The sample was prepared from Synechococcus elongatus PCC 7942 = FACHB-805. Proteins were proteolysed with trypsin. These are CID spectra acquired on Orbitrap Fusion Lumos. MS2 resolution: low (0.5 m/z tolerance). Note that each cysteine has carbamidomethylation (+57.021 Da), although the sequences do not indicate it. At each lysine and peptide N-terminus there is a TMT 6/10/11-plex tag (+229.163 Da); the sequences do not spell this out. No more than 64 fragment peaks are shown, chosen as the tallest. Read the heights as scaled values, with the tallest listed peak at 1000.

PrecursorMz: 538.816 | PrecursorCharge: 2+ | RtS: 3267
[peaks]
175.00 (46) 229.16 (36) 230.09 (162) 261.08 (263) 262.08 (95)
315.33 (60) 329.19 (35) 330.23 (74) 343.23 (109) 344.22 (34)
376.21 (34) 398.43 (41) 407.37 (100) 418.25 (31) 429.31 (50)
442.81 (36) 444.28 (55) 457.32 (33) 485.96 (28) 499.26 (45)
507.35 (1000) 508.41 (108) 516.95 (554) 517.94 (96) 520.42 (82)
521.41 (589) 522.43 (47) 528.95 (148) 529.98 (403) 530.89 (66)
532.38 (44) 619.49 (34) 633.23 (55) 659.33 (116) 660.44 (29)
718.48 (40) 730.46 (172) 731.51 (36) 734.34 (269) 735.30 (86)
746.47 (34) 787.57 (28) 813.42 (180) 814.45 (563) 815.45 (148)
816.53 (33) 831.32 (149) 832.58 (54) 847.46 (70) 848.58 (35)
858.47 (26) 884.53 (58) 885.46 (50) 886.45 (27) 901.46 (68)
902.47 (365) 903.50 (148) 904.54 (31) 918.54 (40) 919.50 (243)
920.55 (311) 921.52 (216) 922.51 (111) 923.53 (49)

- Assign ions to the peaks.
  y1 (175.00); y2-NH3 (229.16); a1 (315.33); y3-H2O (329.19); y3-NH3 (330.23); b1 (343.23); y4 (418.25); b2 (444.28); precursor-H2O^2 (529.98); y5 (532.38); y6 (633.23); b4 (659.33); b4 M+1 (660.44); b5 (730.46); b5 M+1 (731.51); y7 (734.34); y7 M+1 (735.30); b6-H2O (813.42); b6-NH3 (814.45); b6-NH3 M+1 (815.45); b6 (831.32); b7-H2O (884.53); b7 (902.47); b7 M+1 (903.50)

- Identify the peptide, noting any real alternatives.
  LTTNATAR, near certain

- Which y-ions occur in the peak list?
  y1, y4, y5, y6 and y7.

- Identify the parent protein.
  Beta-lactamase class A catalytic domain-containing protein (Synpcc7942_0826, Q31Q11), residues 193 to 200.

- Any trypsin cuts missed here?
  The peptide contains none.